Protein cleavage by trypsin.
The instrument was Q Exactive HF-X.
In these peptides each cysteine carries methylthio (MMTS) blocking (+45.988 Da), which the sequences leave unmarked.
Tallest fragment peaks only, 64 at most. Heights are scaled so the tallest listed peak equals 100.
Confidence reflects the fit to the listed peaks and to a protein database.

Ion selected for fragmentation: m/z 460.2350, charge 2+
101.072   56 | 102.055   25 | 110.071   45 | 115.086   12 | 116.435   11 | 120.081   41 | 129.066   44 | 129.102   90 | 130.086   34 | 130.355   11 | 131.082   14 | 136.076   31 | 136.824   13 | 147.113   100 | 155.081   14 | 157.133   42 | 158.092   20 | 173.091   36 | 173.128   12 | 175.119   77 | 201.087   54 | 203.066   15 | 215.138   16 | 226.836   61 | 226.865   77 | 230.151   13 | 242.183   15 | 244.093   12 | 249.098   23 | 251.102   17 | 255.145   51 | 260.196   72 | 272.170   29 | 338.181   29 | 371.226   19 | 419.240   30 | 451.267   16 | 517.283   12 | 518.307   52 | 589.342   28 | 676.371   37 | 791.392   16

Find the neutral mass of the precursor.
Using (m/z − 1.00728) × 2, the mass is 918.455 Da.

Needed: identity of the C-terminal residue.
R (arginine).

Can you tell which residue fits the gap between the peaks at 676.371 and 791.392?
A gap of 115.021 fits aspartate (D), residue mass 115.027.

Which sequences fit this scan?
GADSAVFPR [near certain]

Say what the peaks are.
101.072 a2 | 120.081 immonium F | 129.066 b2 | 158.092 y1-NH3 | 175.119 y1 | 244.093 b3 | 255.145 y2-NH3 | 272.170 y2 | 419.240 y3 | 518.307 y4 | 589.342 y5 | 676.371 y6 | 791.392 y7

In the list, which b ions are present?
b2 and b3.